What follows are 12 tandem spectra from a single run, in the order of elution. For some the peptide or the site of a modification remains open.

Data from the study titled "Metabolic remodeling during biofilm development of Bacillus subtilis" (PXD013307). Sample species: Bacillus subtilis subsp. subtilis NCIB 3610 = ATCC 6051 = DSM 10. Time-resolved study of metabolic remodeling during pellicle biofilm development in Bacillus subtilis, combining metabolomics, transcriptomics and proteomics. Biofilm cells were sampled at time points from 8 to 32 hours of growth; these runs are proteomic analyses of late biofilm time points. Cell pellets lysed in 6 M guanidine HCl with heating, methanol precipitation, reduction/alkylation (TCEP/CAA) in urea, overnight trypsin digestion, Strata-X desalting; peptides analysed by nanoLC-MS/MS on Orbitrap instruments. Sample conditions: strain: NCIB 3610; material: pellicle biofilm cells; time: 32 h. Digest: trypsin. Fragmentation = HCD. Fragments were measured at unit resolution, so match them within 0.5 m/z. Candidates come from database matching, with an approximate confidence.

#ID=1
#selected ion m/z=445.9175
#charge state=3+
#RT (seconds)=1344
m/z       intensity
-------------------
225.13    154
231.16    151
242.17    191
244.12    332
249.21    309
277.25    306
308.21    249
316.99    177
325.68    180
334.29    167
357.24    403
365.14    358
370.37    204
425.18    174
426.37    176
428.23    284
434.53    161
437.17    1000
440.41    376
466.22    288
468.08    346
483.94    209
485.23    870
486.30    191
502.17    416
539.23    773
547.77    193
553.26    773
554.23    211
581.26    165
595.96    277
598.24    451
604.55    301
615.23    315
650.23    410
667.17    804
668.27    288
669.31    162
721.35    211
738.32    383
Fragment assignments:
| m/z | ion |
|---|---|
| 485.23 | b4+ |
| 667.17 | y5+ |
| 553.26 | y4+ |
| 598.24 | b5+ |
| 738.32 | y6+ |
| 277.25 | y4++ |
| 604.55 | y10++ |
| 466.22 | y3+ |
| 668.27 | y5+ M+1 |
| 721.35 | y6-NH3+ |
| 554.23 | y4+ M+1 |
| 483.94 | y8++ |
| 547.77 | y9++ |
| 486.30 | b4+ M+1 |
| 242.17 | b2+ |
| 426.37 | y7++ |
| 334.29 | y5++ |
| 225.13 | b2-NH3+ |
Likeliest peptide: KLQDLANSYRK
Assignment confidence: 99%
PTMs: none
Molecular formula: C58H98N18O18
Cleavages seen: 8 of 10
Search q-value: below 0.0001

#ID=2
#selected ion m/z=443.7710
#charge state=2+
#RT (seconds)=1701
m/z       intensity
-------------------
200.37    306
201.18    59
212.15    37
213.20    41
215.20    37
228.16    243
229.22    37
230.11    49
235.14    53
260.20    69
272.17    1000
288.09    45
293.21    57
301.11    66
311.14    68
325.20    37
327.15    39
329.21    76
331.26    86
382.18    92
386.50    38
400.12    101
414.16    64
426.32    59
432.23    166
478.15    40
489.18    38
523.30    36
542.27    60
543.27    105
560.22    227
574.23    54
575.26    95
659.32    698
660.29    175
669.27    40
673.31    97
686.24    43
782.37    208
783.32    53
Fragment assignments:
| m/z | ion |
|---|---|
| 659.32 | y6+ |
| 228.16 | b2+ |
| 560.22 | y5+ |
| 660.29 | y6+ M+1 |
| 432.23 | y4+ |
| 543.27 | y5-NH3+ |
| 331.26 | y3+ |
| 260.20 | y2+ |
| 414.16 | y4-H2O+ |
| 542.27 | y5-H2O+ |
| 327.15 | b3+ |
Likeliest peptide: NIVQTAIK
Assignment confidence: 99%
PTMs: none
Molecular formula: C39H71N11O12
Cleavages seen: 5 of 7
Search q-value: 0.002

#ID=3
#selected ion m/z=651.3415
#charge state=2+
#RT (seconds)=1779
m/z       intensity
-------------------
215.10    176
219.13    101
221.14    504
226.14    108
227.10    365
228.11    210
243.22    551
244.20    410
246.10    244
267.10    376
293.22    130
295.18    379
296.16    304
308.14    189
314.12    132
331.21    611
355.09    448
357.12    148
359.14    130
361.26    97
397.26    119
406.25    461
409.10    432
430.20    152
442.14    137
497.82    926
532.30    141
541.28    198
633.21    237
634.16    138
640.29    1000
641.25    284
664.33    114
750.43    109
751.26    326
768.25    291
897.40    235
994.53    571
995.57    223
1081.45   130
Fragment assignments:
| m/z | ion |
|---|---|
| 640.29 | y6+ |
| 497.82 | y9++ |
| 331.21 | y3+ |
| 994.53 | y9+ |
| 221.14 | b2+ |
| 244.20 | y2+ |
| 227.10 | y2-NH3+ |
| 641.25 | y6+ M+1 |
| 897.40 | y8+ |
| 995.57 | y9+ M+1 |
| 541.28 | y10++ |
| 308.14 | b3+ |
| 430.20 | y4+ |
| 532.30 | y10-H2O++ |
| 314.12 | y3-NH3+ |
| 1081.45 | y10+ |
| 750.43 | y7-H2O+ |
| 226.14 | y2-H2O+ |
Likeliest peptide: GYSPEQPIVSPK
Assignment confidence: 99%
PTMs: none
Molecular formula: C59H92N14O19
Cleavages seen: 7 of 11
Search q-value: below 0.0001

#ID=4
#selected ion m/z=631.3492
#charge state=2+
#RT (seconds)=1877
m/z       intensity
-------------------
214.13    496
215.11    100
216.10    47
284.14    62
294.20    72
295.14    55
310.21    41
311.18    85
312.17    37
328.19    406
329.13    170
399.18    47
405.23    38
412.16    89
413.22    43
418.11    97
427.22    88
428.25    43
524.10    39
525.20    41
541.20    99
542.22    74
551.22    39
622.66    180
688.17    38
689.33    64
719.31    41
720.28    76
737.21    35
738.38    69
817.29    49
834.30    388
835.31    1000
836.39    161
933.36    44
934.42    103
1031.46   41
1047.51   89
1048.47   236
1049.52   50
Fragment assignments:
| m/z | ion |
|---|---|
| 622.66 | precursor-H2O++ |
| 311.18 | b3-H2O+ |
| 720.28 | y6+ |
| 933.36 | y8+ |
| 525.20 | b5-NH3+ |
| 524.10 | b5-H2O+ |
Likeliest peptide: QAENVANFLKK
Assignment confidence: 50%
Could also be: QAEVNANFLKK (10%)
Two adjacent residues could be the other way round.

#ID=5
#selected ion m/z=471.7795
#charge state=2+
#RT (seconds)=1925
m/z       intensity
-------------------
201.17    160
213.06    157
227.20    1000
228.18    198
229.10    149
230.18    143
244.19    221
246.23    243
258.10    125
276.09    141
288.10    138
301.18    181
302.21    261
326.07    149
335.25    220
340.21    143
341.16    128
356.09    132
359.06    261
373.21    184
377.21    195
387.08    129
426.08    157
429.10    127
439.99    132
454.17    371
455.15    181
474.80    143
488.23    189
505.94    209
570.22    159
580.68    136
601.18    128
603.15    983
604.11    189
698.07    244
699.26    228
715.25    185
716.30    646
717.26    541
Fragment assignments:
| m/z | ion |
|---|---|
| 227.20 | b2+ |
| 603.15 | y5+ |
| 716.30 | y6+ |
| 302.21 | y5++ |
| 377.21 | y3+ |
| 604.11 | y5+ M+1 |
| 340.21 | b3+ |
| 276.09 | y2+ |
| 258.10 | y2-H2O+ |
Likeliest peptide: LIIPETEK
Assignment confidence: 99%
PTMs: none
Molecular formula: C43H75N9O14
Cleavages seen: 4 of 7
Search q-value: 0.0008

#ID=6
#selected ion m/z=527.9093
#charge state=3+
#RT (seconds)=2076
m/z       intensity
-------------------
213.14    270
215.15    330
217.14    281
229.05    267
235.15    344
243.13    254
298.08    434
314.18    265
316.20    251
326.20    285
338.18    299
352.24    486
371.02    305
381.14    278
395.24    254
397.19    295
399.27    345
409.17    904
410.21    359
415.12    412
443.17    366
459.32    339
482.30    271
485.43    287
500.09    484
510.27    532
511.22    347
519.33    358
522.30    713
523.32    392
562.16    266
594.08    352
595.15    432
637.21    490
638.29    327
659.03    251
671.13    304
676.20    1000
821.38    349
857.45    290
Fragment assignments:
| m/z | ion |
|---|---|
| 409.17 | y3+ |
| 522.30 | y4+ or y9++ |
| 637.21 | y5+ |
| 371.02 | b7++ |
| 671.13 | y11++ |
| 338.18 | y2+ |
| 485.43 | y12+++ |
Likeliest peptide: AGIC[+57.0215]HSDGFDLAYR
Assignment confidence: 99%
PTMs: carbamidomethylation on C4
Molecular formula: C68H100N20O22S
Cleavages seen: 6 of 13
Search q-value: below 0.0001

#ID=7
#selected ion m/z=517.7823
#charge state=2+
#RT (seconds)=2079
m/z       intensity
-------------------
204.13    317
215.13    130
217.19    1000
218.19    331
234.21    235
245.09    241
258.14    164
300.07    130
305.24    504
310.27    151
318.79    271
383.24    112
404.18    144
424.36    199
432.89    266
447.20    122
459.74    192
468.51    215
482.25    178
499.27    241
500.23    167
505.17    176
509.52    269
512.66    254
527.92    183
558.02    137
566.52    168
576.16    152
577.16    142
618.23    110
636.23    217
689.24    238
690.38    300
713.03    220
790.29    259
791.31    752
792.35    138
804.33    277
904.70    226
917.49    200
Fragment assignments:
| m/z | ion |
|---|---|
| 217.19 | a2+ |
| 790.29 | y7+ |
| 245.09 | b2+ |
| 689.24 | y6+ |
| 234.21 | y2+ |
| 576.16 | y5+ |
| 447.20 | y4+ |
Likeliest peptide: MLTLENVSK
Assignment confidence: 99%
PTMs: none
Molecular formula: C44H79N11O15S
Cleavages seen: 5 of 8
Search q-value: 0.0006

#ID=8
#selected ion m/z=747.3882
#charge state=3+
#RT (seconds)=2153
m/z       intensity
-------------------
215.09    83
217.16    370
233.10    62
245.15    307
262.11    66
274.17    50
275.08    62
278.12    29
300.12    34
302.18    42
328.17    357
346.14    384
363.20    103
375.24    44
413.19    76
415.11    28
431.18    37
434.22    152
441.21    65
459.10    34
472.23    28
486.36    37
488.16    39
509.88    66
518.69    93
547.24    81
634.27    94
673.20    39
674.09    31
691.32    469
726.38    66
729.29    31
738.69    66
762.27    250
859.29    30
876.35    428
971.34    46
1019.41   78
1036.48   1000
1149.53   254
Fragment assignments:
| m/z | ion |
|---|---|
| 346.14 | a3+ |
| 762.27 | y7+ or b6+ |
| 434.22 | y4+ |
| 634.27 | y6+ or b5+ |
| 518.69 | b8++ |
| 1019.41 | y9+ |
| 262.11 | y2+ |
| 302.18 | y3-NH3+ |
Likeliest peptide: VHHLFQWSVSKEKTVDGDK
Assignment confidence: 90%
PTMs: none
Molecular formula: C101H154N28O30
Cleavages seen: 4 of 18
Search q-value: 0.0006

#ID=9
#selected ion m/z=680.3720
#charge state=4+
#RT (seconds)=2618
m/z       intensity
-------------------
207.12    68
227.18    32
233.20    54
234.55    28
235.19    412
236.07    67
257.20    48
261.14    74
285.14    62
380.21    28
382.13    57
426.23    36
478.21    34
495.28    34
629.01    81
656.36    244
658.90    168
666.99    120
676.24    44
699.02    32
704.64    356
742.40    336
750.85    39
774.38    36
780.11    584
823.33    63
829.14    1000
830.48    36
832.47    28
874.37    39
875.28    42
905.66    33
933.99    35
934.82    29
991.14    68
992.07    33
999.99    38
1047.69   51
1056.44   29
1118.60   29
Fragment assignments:
| m/z | ion |
|---|---|
| 829.14 | y22+++ |
| 780.11 | y21+++ |
| 235.19 | b2+ |
| 704.64 | y6+ or y19+++ |
| 742.40 | y20+++ |
| 658.90 | b12++ |
| 666.99 | y18+++ |
| 629.01 | y17+++ |
| 207.12 | a2+ |
| 382.13 | b3+ |
| 478.21 | y4+ |
Likeliest peptide: PHFLILNGPNVNRLGSREPEVFGR
Assignment confidence: 90%
PTMs: none
Molecular formula: C122H192N38O33
Cleavages seen: 7 of 23
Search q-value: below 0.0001

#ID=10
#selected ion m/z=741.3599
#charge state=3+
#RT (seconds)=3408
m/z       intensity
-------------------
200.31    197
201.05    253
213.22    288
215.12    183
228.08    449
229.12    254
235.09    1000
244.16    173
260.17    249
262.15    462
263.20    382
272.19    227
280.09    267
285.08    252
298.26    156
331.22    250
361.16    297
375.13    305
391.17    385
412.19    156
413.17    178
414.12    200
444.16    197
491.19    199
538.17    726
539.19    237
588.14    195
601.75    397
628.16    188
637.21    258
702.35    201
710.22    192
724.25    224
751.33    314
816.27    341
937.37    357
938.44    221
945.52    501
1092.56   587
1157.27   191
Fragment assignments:
| m/z | ion |
|---|---|
| 538.17 | y4+ |
| 262.15 | y2+ |
| 228.08 | b2+ |
| 937.37 | y7+ |
| 751.33 | y6+ |
| 375.13 | y3+ |
| 637.21 | y5+ |
| 285.08 | b3+ |
| 539.19 | y4+ M+1 |
| 938.44 | y7+ M+1 |
| 710.22 | b7-NH3+ |
Likeliest peptide: NLGVDVELDNSEWNVYIDK
Assignment confidence: 85%
Could also be: DLGVNVELDNSEWNVYIDK (5%)
Different peptides fit this precursor.
PTMs: none
Molecular formula: C98H148N24O35
Cleavages seen: 8 of 18
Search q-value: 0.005

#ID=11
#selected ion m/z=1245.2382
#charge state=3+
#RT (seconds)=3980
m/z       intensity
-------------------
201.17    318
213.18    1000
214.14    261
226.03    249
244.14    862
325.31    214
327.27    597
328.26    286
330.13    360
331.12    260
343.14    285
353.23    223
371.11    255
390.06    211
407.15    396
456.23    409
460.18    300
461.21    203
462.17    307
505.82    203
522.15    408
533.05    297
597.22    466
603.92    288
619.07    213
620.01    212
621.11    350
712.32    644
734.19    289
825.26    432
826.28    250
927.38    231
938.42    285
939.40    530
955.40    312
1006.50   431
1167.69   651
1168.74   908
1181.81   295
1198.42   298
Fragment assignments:
| m/z | ion |
|---|---|
| 213.18 | b2+ |
| 712.32 | y6+ |
| 327.27 | b3+ |
| 939.40 | y15++ |
| 597.22 | y5+ |
| 825.26 | y7+ |
| 456.23 | b4+ |
| 460.18 | y4+ |
| 734.19 | b6+ |
| 938.42 | y8+ |
| 826.28 | y7+ M+1 |
| 619.07 | b5+ |
Likeliest peptide: IVNEYDVDYQTC[+57.0215]LEDC[+57.0215]M[+15.9949]ELFELLIDHEAIK
Assignment confidence: 90%
PTMs: carbamidomethylation on C12, carbamidomethylation on C16 and oxidation on M17
Molecular formula: C163H249N37O57S3
Cleavages seen: 11 of 29
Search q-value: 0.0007

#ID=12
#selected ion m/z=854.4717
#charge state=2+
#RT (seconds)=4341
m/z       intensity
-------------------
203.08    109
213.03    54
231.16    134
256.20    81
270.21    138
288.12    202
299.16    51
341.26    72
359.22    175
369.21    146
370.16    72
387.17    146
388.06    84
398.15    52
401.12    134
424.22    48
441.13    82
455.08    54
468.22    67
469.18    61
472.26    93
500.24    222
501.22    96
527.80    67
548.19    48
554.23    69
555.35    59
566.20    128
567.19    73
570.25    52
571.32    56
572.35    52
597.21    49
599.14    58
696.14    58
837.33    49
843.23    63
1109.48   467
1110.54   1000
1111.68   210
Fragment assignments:
| m/z | ion |
|---|---|
| 1109.48 | y9+ |
| 500.24 | b5+ |
| 288.12 | b3+ |
| 359.22 | a4+ |
| 369.21 | b4-H2O+ |
| 387.17 | b4+ |
| 270.21 | b3-H2O+ |
| 231.16 | b2+ |
| 566.20 | y4+ |
| 203.08 | a2+ |
| 501.22 | b5+ M+1 |
| 472.26 | a5+ |
| 571.32 | a6+ |
| 213.03 | b2-H2O+ |
| 548.19 | y4-H2O+ |
Likeliest peptide: MVGVLVPGLFEPFFR
Assignment confidence: 99%
PTMs: none
Molecular formula: C84H126N18O18S
Cleavages seen: 6 of 14
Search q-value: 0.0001